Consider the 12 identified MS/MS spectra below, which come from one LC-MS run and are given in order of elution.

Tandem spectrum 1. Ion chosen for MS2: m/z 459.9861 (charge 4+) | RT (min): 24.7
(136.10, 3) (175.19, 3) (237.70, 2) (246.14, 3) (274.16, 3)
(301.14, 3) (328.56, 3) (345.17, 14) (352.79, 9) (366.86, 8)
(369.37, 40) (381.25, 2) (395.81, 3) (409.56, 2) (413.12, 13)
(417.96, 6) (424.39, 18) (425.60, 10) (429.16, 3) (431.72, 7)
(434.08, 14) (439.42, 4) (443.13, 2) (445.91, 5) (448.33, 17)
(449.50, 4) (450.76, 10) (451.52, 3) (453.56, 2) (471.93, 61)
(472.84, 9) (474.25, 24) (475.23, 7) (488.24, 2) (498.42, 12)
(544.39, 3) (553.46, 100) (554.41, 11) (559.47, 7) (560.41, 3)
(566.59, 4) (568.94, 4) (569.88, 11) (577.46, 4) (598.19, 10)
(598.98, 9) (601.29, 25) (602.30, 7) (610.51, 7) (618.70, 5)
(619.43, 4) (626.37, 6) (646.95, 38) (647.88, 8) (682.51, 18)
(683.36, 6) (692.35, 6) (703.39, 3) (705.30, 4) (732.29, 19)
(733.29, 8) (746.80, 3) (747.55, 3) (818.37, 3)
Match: KTIEEMYGKDPAEAVR
Reliability: high, 99%
Chemical formula: C79H129N21O27S
Explained intensity: 63%
Fragment matches: y10²⁺ at 553.46; y9²⁺ at 471.93; y10³⁺ at 369.37; b11²⁺ at 646.95; b5 at 601.29; y4 at 474.25; b6 at 732.29; b12²⁺ at 682.51; b7²⁺ at 448.33; y3 at 345.17; y11³⁺ at 413.12; b13³⁺ at 498.42; b10²⁺ at 598.19; b6 13C at 733.29; b5 13C at 602.30; y4 13C at 475.23; y2 at 274.16; y1 at 175.19; immonium Y at 136.10; b13²⁺ at 746.80

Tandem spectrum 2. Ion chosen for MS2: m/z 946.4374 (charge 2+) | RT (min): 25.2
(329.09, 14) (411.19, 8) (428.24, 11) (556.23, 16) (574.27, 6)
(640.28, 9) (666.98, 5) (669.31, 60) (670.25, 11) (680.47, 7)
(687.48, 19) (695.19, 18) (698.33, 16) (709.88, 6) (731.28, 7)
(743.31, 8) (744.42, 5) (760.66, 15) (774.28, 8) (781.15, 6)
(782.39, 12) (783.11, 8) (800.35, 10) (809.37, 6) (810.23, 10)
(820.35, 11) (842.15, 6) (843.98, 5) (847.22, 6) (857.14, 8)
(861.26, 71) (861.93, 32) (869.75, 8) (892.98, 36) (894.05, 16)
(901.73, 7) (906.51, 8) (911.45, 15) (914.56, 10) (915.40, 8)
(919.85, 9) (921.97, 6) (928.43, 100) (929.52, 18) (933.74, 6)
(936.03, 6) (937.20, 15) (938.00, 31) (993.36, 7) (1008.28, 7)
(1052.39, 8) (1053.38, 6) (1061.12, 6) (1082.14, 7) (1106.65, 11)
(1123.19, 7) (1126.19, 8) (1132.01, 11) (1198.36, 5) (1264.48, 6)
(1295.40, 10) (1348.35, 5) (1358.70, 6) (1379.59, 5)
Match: AVPTDITAANNEGVM[Oxidation]C[Carbamidomethyl]GR
Reliability: fairly high, 90%
Chemical formula: C75H126N24O29S2
Explained intensity: 16%
Fragment matches: y16²⁺ at 861.26; y6 at 695.19; b7 at 698.33; y12 at 1295.40; y9 at 1052.39; y10 at 1123.19; y9 13C at 1053.38

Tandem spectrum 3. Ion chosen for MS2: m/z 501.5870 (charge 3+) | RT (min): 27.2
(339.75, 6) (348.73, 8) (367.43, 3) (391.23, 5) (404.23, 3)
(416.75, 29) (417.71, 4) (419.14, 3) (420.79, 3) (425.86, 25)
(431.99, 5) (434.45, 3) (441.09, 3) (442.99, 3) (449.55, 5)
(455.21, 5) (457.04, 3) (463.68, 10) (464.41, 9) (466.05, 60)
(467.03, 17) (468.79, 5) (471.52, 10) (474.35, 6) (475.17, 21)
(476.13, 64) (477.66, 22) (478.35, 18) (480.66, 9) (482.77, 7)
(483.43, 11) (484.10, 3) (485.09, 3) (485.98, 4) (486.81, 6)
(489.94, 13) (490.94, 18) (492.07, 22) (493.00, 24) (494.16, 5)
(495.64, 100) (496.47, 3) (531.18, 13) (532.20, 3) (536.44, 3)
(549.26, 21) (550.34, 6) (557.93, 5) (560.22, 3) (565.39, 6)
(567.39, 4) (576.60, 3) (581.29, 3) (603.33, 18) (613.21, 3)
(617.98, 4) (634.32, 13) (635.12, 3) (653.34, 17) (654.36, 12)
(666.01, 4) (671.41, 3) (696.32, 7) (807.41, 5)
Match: IHAVTMPGFGTTDR
Reliability: high, 99%
Chemical formula: C65H103N19O20S
Explained intensity: 36%
Fragment matches: p-H2O³⁺ at 495.64; y8²⁺ at 425.86; y4 at 492.07; b9²⁺ at 477.66; y4-NH3 at 475.17; y5 at 549.26; b6 at 653.34; y5-H2O at 531.18; y6 at 696.32; y5 13C at 550.34; y3 at 391.23; b8 at 807.41

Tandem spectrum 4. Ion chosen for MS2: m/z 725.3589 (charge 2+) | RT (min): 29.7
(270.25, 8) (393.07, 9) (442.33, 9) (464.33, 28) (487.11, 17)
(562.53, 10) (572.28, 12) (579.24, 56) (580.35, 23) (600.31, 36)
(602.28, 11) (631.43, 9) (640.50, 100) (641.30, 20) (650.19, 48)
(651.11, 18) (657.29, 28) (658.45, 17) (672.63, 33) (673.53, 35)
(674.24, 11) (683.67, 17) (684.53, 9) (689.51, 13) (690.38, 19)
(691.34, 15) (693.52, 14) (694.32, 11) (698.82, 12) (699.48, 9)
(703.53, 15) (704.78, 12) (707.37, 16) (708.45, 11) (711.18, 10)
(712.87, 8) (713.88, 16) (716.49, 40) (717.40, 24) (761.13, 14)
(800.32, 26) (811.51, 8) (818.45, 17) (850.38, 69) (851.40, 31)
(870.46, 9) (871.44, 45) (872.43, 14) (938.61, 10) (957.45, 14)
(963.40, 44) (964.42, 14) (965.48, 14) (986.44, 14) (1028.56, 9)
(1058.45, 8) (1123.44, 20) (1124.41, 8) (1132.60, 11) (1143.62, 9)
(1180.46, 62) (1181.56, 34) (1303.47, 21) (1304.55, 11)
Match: GLVGC[Carbamidomethyl]IEAADAM[Oxidation]VK
Reliability: high, 99%
Chemical formula: C60H104N16O21S2
Explained intensity: 61%
Fragment matches: y12²⁺ at 640.50; y8 at 850.38; y11 at 1180.46; y5 at 579.24; y6 at 650.19; b9 at 871.44; y9 at 963.40; p-H2O²⁺ at 716.49; b6 at 600.31; y11 13C at 1181.56; y8 13C at 851.40; y4 at 464.33; b8 at 800.32; y5 13C at 580.35; b13 at 1303.47; y10 at 1123.44; y6 13C at 651.11; b5 at 487.11; y9 13C at 964.42; b10 at 986.44; b9 13C at 872.43; a6 at 572.28; b13 13C at 1304.55; b7-H2O at 711.18; y3 at 393.07; y10 13C at 1124.41; b3 at 270.25

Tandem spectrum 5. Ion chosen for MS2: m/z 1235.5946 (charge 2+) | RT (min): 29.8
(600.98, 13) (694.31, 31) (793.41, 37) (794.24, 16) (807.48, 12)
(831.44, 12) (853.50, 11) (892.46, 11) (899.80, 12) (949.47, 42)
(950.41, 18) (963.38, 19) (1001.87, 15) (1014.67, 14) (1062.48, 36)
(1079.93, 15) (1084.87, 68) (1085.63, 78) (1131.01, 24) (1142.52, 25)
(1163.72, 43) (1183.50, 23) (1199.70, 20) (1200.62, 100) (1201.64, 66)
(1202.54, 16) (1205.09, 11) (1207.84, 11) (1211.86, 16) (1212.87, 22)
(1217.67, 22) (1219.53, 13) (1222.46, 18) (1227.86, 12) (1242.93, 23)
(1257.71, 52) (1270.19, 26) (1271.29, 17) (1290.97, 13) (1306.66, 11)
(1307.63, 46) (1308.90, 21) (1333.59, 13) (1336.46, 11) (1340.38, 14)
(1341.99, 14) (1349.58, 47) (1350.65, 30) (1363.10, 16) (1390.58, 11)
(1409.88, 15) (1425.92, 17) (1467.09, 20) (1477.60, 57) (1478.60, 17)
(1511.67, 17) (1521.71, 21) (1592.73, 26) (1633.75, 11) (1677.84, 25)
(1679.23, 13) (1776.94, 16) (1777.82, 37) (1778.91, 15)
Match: SVDGVSFSVDKGETLGVVGESGC[Carbamidomethyl]GK
Reliability: high, 99%
Chemical formula: C103H168N28O40S
Explained intensity: 41%
Fragment matches: y22²⁺ at 1084.87; y15 at 1477.60; y14 at 1349.58; b13 at 1307.63; y12 at 1163.72; y10 at 949.47; y8 at 793.41; y11 at 1062.48; y7 at 694.31; y14 13C at 1350.65; y16 at 1592.73; b17 at 1677.84; y23²⁺ at 1142.52; b15 at 1521.71; y10 13C at 950.41; y15 13C at 1478.60; y8 13C at 794.24; b18 at 1776.94; y18 at 1778.91; y9 at 892.46; b14-H2O at 1390.58

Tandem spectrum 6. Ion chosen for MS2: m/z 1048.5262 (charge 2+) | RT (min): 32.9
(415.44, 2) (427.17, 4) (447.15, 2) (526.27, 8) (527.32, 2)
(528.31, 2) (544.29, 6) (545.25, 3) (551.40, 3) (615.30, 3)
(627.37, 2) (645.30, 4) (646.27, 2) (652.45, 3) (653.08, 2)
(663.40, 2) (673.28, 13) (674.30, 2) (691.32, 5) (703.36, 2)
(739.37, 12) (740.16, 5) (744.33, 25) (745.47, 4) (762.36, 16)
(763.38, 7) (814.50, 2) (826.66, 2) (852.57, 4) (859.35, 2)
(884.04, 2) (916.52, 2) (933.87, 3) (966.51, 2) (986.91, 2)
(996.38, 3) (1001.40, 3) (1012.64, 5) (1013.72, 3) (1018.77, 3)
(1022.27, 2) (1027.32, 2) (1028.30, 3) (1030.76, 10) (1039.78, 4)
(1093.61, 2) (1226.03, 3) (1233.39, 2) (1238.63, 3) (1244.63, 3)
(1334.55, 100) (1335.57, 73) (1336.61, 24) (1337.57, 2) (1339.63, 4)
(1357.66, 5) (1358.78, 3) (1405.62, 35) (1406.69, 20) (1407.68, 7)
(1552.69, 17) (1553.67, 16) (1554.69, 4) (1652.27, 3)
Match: ETVDVFAPGSQILSTTSTDK
Reliability: high, 99%
Chemical formula: C90H146N22O35
Explained intensity: 75%
Fragment matches: y13 at 1334.55; y13 13C at 1335.57; y14 at 1405.62; b7-H2O at 744.33; y14 13C at 1406.69; y15 at 1552.69; y15 13C at 1553.67; b7 at 762.36; b6-H2O at 673.28; y7 at 739.37; b5-H2O at 526.27; b7 13C at 763.38; b5 at 544.29; b6 at 691.32; b13 at 1357.66; b4-H2O at 427.17; b13-H2O at 1339.63; b7-H2O 13C at 745.47; b12 at 1244.63; y5 at 551.40; b13 13C at 1358.78; y6 at 652.45; b5 13C at 545.25; b9 at 916.52; y16²⁺ at 826.66; y14²⁺ at 703.36; b5-H2O 13C at 527.32; b8 at 859.35

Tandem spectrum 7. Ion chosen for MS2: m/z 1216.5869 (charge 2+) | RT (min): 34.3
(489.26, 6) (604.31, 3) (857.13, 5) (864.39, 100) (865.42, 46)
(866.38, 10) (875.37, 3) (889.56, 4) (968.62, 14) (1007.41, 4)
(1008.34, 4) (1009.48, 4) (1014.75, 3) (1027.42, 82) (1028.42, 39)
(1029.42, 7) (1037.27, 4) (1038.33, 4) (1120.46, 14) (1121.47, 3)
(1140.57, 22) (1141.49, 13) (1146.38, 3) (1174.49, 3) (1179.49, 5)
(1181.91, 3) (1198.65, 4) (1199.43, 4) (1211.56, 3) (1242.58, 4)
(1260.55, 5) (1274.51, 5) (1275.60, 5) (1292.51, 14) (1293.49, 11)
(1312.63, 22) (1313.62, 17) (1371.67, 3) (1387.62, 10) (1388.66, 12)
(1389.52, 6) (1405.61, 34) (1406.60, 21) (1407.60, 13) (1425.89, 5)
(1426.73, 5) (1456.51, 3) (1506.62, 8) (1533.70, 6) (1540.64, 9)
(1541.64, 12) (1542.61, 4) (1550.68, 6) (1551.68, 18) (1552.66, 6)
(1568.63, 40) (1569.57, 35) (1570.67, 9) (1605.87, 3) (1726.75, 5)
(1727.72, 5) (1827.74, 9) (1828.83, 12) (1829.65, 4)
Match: IYDNVTGEDITALYPYDNVTR
Reliability: high, 99%
Chemical formula: C108H162N26O38
Explained intensity: 80%
Fragment matches: y7 at 864.39; y8 at 1027.42; y7 13C at 865.42; b14 at 1568.63; y8 13C at 1028.42; b14 13C at 1569.57; b13 at 1405.61; y11 at 1312.63; y9 at 1140.57; b13 13C at 1406.60; b14-NH3 at 1551.68; y11 13C at 1313.62; b10 at 1120.46; b12 at 1292.51; y9 13C at 1141.49; b13-NH3 at 1388.66; b16 at 1828.83; b12 13C at 1293.49; b13-H2O at 1387.62; y16 at 1827.74; y13 at 1540.64; b14-NH3 13C at 1552.66; b13-NH3 13C at 1389.52; b14-H2O at 1550.68; y4 at 489.26; y15 at 1726.75; y15 13C at 1727.72; b12-NH3 at 1275.60; b12-H2O at 1274.51; b16 13C at 1829.65; b9 at 1007.41; y8-H2O at 1009.48; b10 13C at 1121.47; y10 at 1211.56; y5 at 604.31; b8-NH3 at 875.37

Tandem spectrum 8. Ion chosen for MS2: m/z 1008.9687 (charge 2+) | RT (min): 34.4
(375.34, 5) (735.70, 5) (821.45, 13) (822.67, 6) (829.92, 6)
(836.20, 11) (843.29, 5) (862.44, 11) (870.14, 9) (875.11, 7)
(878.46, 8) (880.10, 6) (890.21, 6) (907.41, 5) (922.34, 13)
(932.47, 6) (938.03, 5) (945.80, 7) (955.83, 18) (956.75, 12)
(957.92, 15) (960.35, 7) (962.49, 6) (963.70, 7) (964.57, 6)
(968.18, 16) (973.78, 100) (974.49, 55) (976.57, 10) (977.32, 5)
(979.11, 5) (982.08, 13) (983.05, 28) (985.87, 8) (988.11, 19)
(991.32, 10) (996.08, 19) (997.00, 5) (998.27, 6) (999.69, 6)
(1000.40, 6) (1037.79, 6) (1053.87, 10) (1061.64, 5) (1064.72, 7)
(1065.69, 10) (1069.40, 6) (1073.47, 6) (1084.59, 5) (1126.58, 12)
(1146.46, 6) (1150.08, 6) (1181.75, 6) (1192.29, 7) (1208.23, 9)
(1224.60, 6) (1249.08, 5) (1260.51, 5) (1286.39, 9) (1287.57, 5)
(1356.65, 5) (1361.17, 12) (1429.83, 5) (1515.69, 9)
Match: NFIQEVC[Carbamidomethyl]GFTGC[Carbamidomethyl]QITSR
Reliability: fairly high, 90%
Chemical formula: C85H133N25O28S2
Explained intensity: 11%
Fragment matches: y8 at 922.34; y7 at 821.45; y10 at 1126.58; y11 at 1286.39; y15²⁺ at 878.46; y9 at 1069.40; y11 13C at 1287.57; b3 at 375.34

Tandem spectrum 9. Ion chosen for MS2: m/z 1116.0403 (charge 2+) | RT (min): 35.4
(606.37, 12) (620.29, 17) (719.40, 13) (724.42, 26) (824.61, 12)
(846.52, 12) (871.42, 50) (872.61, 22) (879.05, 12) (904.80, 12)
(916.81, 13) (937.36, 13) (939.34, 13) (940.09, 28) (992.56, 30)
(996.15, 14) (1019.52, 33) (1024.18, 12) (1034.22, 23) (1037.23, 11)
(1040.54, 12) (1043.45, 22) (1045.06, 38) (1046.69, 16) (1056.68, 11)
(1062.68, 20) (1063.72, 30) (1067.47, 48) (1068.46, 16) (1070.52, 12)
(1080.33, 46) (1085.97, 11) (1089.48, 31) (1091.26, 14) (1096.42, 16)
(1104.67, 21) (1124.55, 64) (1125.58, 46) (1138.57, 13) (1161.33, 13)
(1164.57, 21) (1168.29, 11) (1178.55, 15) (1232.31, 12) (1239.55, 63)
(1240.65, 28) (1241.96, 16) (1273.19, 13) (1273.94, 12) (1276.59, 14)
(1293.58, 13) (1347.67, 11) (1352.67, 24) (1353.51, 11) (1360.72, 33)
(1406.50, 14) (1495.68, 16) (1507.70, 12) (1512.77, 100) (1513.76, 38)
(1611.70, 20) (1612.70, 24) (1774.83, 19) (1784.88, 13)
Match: IDEVYVC[Carbamidomethyl]LDGPVFNYTQAK
Reliability: high, 99%
Chemical formula: C101H151N23O32S
Explained intensity: 55%
Fragment matches: y13 at 1512.77; y10 at 1124.55; y11 at 1239.55; y7 at 871.42; y9 at 1067.47; y10 13C at 1125.58; y13 13C at 1513.76; b12 at 1360.72; b9-H2O at 1089.48; b8 at 992.56; y11 13C at 1240.65; y6 at 724.42; y14 13C at 1612.70; y12 at 1352.67; y7 13C at 872.61; b10 at 1164.57; y14 at 1611.70; y15 at 1774.83; b5 at 620.29; y9 13C at 1068.46; y13-NH3 at 1495.68; b15 at 1784.88; b6 at 719.40; b13 at 1507.70; y12 13C at 1353.51

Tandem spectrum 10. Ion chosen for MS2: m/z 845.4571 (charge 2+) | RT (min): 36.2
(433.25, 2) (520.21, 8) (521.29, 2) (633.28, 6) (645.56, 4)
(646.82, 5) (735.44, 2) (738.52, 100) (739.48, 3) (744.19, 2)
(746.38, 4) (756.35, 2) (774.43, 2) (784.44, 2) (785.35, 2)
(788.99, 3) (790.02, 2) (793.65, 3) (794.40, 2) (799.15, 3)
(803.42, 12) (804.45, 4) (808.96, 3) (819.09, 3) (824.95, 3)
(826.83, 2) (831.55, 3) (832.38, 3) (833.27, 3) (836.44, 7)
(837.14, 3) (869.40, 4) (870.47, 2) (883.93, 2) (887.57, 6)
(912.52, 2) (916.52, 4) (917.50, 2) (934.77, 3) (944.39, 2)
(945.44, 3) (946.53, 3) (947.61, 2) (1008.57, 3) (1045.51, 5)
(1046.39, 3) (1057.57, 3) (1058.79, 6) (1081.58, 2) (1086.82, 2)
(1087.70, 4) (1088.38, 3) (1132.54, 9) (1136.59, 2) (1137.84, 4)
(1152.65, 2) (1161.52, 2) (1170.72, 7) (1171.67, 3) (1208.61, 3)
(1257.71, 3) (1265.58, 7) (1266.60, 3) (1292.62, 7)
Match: LTPIGYEIGLISEER
Reliability: high, 99%
Chemical formula: C76H124N18O25
Explained intensity: 60%
Fragment matches: y13²⁺ at 738.52; y7 at 803.42; y4 at 520.21; b11 at 1170.72; y11 at 1265.58; y5 at 633.28; b8 at 887.57; y9 at 1045.51; b8-H2O at 869.40; y7 13C at 804.45; y6 at 746.38; y9 13C at 1046.39; b10 at 1057.57; y11 13C at 1266.60; b11 13C at 1171.67; b12 at 1257.71; y10 at 1208.61; b11-H2O at 1152.65; b7-H2O at 756.35; b8-H2O 13C at 870.47; b7 at 774.43; y3 at 433.25; y4 13C at 521.29

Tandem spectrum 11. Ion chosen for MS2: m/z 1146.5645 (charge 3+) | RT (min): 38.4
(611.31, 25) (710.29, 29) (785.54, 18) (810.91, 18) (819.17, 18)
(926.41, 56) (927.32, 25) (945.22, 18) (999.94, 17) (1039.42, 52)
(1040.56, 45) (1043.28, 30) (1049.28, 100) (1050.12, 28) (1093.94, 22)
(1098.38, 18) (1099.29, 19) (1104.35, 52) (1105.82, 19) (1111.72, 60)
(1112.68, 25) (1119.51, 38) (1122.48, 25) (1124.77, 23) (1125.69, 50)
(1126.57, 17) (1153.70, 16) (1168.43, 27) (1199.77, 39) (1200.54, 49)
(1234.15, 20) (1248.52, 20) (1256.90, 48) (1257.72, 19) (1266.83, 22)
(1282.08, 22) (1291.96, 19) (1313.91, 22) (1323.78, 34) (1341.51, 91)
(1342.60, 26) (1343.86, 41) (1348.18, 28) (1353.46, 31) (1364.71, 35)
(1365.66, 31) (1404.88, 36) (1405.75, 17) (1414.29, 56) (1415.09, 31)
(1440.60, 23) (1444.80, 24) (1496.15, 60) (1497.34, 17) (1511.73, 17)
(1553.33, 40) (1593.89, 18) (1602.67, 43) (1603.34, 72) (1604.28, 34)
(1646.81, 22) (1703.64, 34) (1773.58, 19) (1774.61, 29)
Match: FRPDNLPETGDVPLIADM[Oxidation]SSNILSEVYDVSK
Reliability: high, 99%
Chemical formula: C150H237N37O53S
Explained intensity: 47%
Fragment matches: y19²⁺ at 1049.28; b12 at 1341.51; b27²⁺ at 1496.15; y8 at 926.41; b26²⁺ at 1414.29; y9 at 1039.42; b22²⁺ at 1200.54; b23²⁺ at 1256.90; b29²⁺ at 1602.67; b28²⁺ at 1553.33; y26²⁺ at 1404.88; b25²⁺ at 1364.71; y12 at 1353.46; b19²⁺ at 1043.28; y6 at 710.29; y25²⁺ at 1348.18; b12 13C at 1342.60; y8 13C at 927.32; y5 at 611.31; y13 at 1440.60; y11-H2O at 1248.52; y16 at 1773.58; y20²⁺ at 1098.38; b29-H2O²⁺ at 1593.89; b18²⁺ at 999.94

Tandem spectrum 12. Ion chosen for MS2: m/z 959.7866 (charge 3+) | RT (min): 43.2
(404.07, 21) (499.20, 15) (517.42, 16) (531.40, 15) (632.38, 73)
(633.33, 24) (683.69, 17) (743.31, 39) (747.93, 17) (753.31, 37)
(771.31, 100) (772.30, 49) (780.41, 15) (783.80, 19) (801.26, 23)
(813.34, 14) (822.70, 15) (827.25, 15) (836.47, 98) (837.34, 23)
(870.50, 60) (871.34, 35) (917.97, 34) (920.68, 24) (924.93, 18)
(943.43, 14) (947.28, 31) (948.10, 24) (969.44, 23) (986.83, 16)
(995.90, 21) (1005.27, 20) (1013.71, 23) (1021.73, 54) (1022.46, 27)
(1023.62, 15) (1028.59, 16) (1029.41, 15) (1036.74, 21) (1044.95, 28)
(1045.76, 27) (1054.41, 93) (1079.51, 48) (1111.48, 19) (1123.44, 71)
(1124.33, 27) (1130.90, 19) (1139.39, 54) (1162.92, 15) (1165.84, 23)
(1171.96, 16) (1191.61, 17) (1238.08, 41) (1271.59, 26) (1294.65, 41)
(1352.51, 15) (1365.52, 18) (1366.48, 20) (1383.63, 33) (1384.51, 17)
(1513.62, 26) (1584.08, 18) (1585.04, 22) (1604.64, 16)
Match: EGDDLAGIVVDSVLEASQNEGFDLNDR
Reliability: high, 99%
Chemical formula: C120H189N33O49
Explained intensity: 55%
Fragment matches: b8 at 771.31; y7 at 836.47; y19²⁺ at 1054.41; y5 at 632.38; b22²⁺ at 1123.44; b9 at 870.50; b20²⁺ at 1021.73; y21²⁺ at 1139.39; b8 13C at 772.30; y9 at 1079.51; b24²⁺ at 1238.08; y11 at 1294.65; b8-H2O at 753.31; b9 13C at 871.34; b14 at 1383.63; y5 13C at 633.33; b10 at 969.44; y7 13C at 837.34; b14 13C at 1384.51; y13²⁺ or b15-H2O²⁺ at 747.93; b14-H2O²⁺ or y12²⁺ at 683.69; y4 at 517.42; b26²⁺ at 1352.51

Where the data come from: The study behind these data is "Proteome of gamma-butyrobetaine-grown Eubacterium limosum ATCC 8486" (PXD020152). The material is from Eubacterium limosum. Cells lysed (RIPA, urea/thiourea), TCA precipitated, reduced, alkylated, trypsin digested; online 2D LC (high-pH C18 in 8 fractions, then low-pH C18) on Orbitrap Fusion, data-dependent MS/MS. Sample details: strain: ATCC 8486; genome: CP019962.1; material: cells; treatment: gamma-butyrobetaine as growth substrate; dose: 50 mM; medium: defined anaerobic low salt medium. The sample was digested using trypsin. The measurements were made on Orbitrap Fusion. Fragment tolerance: 0.5 m/z.